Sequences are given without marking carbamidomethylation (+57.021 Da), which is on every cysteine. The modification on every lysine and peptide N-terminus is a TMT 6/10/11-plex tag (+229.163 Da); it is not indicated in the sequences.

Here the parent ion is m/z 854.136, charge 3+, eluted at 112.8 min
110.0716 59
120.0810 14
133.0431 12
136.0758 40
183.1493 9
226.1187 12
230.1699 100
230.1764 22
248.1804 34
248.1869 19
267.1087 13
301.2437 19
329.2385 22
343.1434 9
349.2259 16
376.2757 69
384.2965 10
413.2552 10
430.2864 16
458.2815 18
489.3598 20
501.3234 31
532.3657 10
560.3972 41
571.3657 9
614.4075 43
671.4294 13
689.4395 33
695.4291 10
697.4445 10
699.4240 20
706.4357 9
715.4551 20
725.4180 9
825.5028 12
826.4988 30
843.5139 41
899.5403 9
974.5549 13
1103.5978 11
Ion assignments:
| m/z | ion |
|---|---|
| 376.2757 | y(1) |
| 489.3598 | y(2) |
| 560.3972 | y(3) |
| 689.4395 | y(4) |
| 826.4988 | y(5) |
| 329.2385 | b(1) |
| 430.2864 | b(2) |
| 501.3234 | b(3) |
| 614.4075 | b(4) |
| 715.4551 | b(5) |
| 843.5139 | b(6) |
| 974.5549 | b(7) |
| 1103.5978 | b(8) |
| 671.4294 | y(4)-H2O |
| 697.4445 | b(5)-H2O |
| 825.5028 | b(6)-H2O |
| 301.2437 | a(1) |
| 267.1087 | internal HE |
| 110.0716 | H immonium |
| 133.0431 | C(cam) immonium |
| 230.1699 | whole tag |
Possible peptides:
1. VTALTQMESACVTIHEALK - 99%
Intensity explained: 69%; Backbone bonds with an ion: 13 of 18; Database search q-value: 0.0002; Source protein: Transmembrane emp24 domain-containing protein 3 (TMED3, Q9Y3Q3); Protein positions: 134-152; Taxon: Homo sapiens; Measured neutral mass: 2559.386 Da; Residues the ladder does not order: S9-I14

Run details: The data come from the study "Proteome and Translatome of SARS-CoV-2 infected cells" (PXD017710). Material from Homo sapiens was analysed. Sample conditions: run type: fraction series; material: cells; fraction: 6. The proteins had been digested by trypsin. Measured on Q Exactive HF (HCD).